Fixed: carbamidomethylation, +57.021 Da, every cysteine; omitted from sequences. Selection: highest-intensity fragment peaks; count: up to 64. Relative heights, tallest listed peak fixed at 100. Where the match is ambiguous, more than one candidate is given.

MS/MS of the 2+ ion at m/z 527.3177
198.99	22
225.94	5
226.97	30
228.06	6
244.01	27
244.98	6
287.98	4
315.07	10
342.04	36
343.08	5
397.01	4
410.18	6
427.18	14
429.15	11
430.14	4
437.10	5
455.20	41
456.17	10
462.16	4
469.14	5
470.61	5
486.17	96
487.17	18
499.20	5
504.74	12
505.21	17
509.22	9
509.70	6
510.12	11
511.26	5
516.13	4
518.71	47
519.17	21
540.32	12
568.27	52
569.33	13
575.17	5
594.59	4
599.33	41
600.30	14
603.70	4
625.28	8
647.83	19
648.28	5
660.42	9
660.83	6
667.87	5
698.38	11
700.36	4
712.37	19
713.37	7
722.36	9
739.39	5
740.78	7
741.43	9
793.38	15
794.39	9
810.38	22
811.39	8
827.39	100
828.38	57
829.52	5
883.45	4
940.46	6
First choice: LLDLLGNAPK (99%)
Chemical formula: C48H84N12O14
Calculated mass: 1052.6230 Da
Error: -2.0 ppm
Matched intensity: 77%
Cleavages seen: 8 of 9
Peak assignments: 244.01 -> y(2) | 315.07 -> y(3) | 429.15 -> y(4) | 486.17 -> y(5) | 599.33 -> y(6) | 712.37 -> y(7) | 827.39 -> y(8) | 940.46 -> y(9) | 342.04 -> b(3) | 455.20 -> b(4) | 568.27 -> b(5) | 625.28 -> b(6) | 739.39 -> b(7) | 810.38 -> b(8) | 469.14 -> y(5)-NH3 | 437.10 -> b(4)-H2O | 722.36 -> b(7)-NH3 | 793.38 -> b(8)-NH3 | 198.99 -> a(2) | 427.18 -> a(4) | 540.32 -> a(5) | 226.97 -> b(2) or y(2)-NH3 | 518.71 -> prec-H2O++ | 430.14 -> y(4) M+1 | 456.17 -> b(4) M+1 | 487.17 -> y(5) M+1 | 569.33 -> b(5) M+1 | 600.30 -> y(6) M+1 | 713.37 -> y(7) M+1 | 794.39 -> b(8)-NH3 M+1 | 811.39 -> b(8) M+1 | 828.38 -> y(8) M+1

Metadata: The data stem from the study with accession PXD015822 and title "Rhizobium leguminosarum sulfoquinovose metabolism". Biological source: Rhizobium cf. leguminosarum. The study examines how Rhizobium leguminosarum metabolises sulfoquinovose by comparing whole-cell proteomes of cultures grown with and without sulfoquinovose. Five biological replicates per growth condition were analysed by label-free quantification. Experimental condition: material: whole cell lysate; treatment: sulfoquinovose. Proteins were digested with trypsin. Spectra from LTQ Orbitrap Elite, fragmentation method CID. Expect fragment mass errors of up to 0.5 m/z.